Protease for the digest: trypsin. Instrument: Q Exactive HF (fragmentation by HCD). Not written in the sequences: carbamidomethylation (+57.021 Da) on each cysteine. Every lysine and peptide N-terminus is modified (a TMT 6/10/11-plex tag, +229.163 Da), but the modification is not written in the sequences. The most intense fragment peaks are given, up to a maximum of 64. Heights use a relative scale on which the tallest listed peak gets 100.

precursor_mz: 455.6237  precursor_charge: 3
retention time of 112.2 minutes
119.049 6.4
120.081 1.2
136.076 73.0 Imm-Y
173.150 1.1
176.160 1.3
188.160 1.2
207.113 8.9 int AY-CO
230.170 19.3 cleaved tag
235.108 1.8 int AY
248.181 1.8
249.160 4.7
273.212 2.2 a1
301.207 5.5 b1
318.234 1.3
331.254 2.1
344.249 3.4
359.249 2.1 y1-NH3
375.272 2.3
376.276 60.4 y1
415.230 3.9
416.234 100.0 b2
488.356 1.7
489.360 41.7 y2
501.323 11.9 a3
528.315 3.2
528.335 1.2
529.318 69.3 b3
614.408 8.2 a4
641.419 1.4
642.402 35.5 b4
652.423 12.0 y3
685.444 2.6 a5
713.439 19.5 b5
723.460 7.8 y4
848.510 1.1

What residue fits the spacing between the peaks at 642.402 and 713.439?
The gap comes to 71.037. The residue that fits is alanine (A), residue mass 71.037.

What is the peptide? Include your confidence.
ADLIAYLK [confident, 99%]

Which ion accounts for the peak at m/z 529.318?
At m/z 529.318 the ion is b3, which denotes the first 3 residues (ADL), charge 1+.

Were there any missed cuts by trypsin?
It has none.